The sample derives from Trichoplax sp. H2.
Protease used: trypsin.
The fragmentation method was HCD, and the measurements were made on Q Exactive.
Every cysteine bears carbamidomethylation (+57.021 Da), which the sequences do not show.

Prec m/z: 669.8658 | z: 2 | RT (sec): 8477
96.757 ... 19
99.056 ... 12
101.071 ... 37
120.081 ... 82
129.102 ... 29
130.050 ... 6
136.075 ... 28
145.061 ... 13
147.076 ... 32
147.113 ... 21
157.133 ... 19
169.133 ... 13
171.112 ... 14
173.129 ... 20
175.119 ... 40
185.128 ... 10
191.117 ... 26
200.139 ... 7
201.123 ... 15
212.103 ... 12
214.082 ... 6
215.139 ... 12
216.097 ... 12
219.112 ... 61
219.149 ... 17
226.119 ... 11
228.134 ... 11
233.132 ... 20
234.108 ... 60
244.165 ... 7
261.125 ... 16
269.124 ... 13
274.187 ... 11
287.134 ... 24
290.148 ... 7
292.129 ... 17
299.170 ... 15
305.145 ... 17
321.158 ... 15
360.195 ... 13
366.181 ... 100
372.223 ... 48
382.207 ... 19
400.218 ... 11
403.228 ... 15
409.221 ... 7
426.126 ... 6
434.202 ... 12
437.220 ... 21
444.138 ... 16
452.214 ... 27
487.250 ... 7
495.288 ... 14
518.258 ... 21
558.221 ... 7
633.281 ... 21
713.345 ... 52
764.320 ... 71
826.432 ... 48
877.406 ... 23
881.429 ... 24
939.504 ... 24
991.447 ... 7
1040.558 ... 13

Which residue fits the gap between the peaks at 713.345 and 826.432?
The distance between the peaks is 113.087, which fits the residue mass of leucine or isoleucine (L/I), 113.084.

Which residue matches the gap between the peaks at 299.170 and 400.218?
For a gap of 101.048, the match is threonine (T), with residue mass 101.048.

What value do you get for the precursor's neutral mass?
1337.717 Da = 2 × (m/z − 1.00728).

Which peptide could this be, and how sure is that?
IGQTILPEDPQK
Est. probability: 0.99

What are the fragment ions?
101.071,imm Q
129.102,y1-H2O
147.113,y1
171.112,b2
299.170,b3
372.223,y3
382.207,b4-H2O
400.218,b4
487.250,y4
495.288,b5-H2O
713.345,y6
826.432,y7
939.504,y8
1040.558,y9
Likely interfering peptide: GSSDNIMDDVER (2+), giving b2 145.061, y1 175.119, y3 403.228, y4 518.258, y5 633.281, y6 764.320, y7 877.406, y8 991.447